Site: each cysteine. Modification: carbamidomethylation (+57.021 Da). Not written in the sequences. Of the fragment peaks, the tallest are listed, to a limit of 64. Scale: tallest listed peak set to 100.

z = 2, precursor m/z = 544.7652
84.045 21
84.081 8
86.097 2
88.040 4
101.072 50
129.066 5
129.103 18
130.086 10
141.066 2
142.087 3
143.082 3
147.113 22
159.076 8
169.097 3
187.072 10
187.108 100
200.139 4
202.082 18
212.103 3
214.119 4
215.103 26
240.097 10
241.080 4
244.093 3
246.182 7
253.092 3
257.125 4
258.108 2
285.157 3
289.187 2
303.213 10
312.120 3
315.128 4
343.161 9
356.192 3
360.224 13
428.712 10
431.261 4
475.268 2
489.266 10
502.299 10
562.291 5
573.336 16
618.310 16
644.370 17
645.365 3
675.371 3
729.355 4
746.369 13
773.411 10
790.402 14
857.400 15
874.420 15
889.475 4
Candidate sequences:
1. DVQQEENVK (99%)
PTMs: none | Chemical formula: C44H73N13O19 | Monoisotopic mass: 1087.5146 Da | Explained intensity: 68% | Backbone bonds with an ion: 7 of 8 | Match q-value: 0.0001 | Protein match: Solute-binding protein family 5 domain-containing protein (THAPSDRAFT_bd938, B8LEL7) | Location: 138-146 | Order not fixed by the main ion series: D1-V2
What each peak is: immonium E-H2O at 84.045, immonium K-NH3 at 84.081, a1 at 88.040, immonium Q at 101.072, y1-H2O at 129.103, y1-NH3 at 130.086, y1 at 147.113, a2 at 187.108, NV internal at 214.119, b2 at 215.103, QE-H2O internal at 240.097, EN internal at 244.093, y2 at 246.182, QQ internal at 257.125, QE internal at 258.108, b3 at 343.161, VQQ internal at 356.192, y3 at 360.224, y7-H2O²⁺ at 428.712, y4 at 489.266, y5 at 618.310, y6 at 746.369, y7-NH3 at 857.400, y7 at 874.420
Further peaks fit a co-eluting peptide: ADQEAAAAAAAK, 2+, precursor 544.27. Ions: b2 at 187.072, y3 at 289.187, b3 at 315.128, y5 at 431.261, y6 at 502.299, y7 at 573.336, y8 at 644.370, y9 at 773.411

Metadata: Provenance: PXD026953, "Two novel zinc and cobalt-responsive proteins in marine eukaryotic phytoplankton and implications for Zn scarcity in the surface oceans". Conditions of this sample: organism: Thalassiosira pseudonana; strain: CCMP1335; material: whole cells; treatment: zinc added (no cobalt); time: log phase; medium: EDTA-buffered trace metal seawater medium. Cleavage enzyme: trypsin. The experiment used Q Exactive as its mass spectrometer.